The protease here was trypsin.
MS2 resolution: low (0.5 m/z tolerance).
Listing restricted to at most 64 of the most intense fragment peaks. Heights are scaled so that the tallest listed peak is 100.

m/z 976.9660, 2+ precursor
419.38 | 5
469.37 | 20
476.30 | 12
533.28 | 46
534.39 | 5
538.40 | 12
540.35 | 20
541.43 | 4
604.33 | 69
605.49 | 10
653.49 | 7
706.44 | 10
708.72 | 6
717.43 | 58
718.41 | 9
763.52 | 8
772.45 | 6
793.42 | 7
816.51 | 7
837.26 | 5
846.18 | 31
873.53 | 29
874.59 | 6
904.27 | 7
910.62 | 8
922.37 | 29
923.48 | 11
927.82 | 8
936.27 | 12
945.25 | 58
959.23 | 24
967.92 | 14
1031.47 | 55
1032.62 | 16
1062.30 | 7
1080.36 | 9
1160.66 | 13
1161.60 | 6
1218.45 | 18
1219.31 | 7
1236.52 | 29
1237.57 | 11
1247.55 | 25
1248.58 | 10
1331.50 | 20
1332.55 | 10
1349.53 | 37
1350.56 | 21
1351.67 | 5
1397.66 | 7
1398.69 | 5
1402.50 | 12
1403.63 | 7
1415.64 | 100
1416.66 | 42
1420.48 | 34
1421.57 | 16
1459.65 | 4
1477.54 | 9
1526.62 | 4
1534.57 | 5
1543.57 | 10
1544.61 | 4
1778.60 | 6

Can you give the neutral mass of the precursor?
Neutral mass = 2 × (m/z − 1.00728) = 1951.917 Da.

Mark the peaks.
419.38 [y3] | 476.30 [y4] | 533.28 [y5] | 604.33 [y6] | 717.43 [y7] | 816.51 [y8] | 873.53 [y9] | 1031.47 [y11] | 1160.66 [y12] | 1247.55 [y13] | 1415.64 [y15] | 1543.57 [y16] | 772.45 [y16(2+)] | 846.18 [y17(2+)] | 538.40 [b4] | 706.44 [b6] | 793.42 [b7] | 922.37 [b8] | 1080.36 [b10] | 1236.52 [b12] | 1349.53 [b13] | 1420.48 [b14] | 1477.54 [b15] | 1534.57 [b16] | 1778.60 [b18] | 1397.66 [y15-H2O] | 1526.62 [y16-NH3] | 763.52 [y16-H2O(2+)] | 904.27 [b8-H2O] | 1062.30 [b10-H2O] | 1218.45 [b12-H2O] | 1331.50 [b13-H2O] | 1402.50 [b14-H2O] | 1459.65 [b15-H2O] | 967.92 [precursor-H2O(2+)] | 534.39 [y5+i] | 605.49 [y6+i] | 718.41 [y7+i] | 874.59 [y9+i] | 923.48 [b8+i] | 1032.62 [y11+i] | 1161.60 [y12+i] | 1219.31 [b12-H2O+i] | 1237.57 [b12+i] | 1248.58 [y13+i] | 1350.56 [b13+i] | 1416.66 [y15+i] | 1421.57 [b14+i] | 1544.61 [y16+i]

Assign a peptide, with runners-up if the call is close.
- VYM(ox)QPASEGTGVIAGGPM(ox)R (confidence 99%)

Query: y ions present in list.
y3, y4, y5, y6, y7, y8, y9, y11, y12, y13, y15, y16 and y17.

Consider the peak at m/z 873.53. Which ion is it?
Assignment for m/z 873.53: y9, i.e. the last 9 residues (GVIAGGPMR), charge 1+.

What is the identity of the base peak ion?
The signal at m/z 1415.64 is annotated y15: the last 15 residues (PASEGTGVIAGGPMR), charge 1+.